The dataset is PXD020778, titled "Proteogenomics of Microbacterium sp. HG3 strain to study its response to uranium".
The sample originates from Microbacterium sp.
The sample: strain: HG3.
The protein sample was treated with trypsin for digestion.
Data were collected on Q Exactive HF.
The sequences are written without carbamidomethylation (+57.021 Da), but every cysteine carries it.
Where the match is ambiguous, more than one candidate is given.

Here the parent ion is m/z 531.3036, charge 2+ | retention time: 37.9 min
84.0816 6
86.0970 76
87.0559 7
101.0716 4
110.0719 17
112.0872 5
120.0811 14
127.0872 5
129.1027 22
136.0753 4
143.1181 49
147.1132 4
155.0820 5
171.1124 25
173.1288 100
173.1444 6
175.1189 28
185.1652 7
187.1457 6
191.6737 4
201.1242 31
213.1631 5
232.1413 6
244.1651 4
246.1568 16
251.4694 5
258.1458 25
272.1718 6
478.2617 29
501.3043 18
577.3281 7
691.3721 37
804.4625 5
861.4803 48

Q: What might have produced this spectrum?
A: SLGLNVTTTR
Match confidence: high, 99%

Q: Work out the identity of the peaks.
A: y1 (175.1189), y4 (478.2617), y5 (577.3281), y6 (691.3721), y7 (804.4625), y8 (861.4803), b2 (201.1242), b3 (258.1458), a2 (173.1288), int LG-CO (143.1181), int LG (171.1124), immonium L/I (86.0970), immonium N (87.0559), immonium R-NH3 (112.0872)

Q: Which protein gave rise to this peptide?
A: Lrp/AsnC family transcriptional regulator (NMQ05_18085, A0ACD4B682, Microbacterium maritypicum), residues 203 to 212; the same sequence is also encoded elsewhere (other genes: 1).

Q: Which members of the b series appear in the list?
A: b2 and b3.

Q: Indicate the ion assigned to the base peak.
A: The signal at m/z 173.1288 corresponds to a2, namely the first 2 residues (SL), charge 1+, minus CO.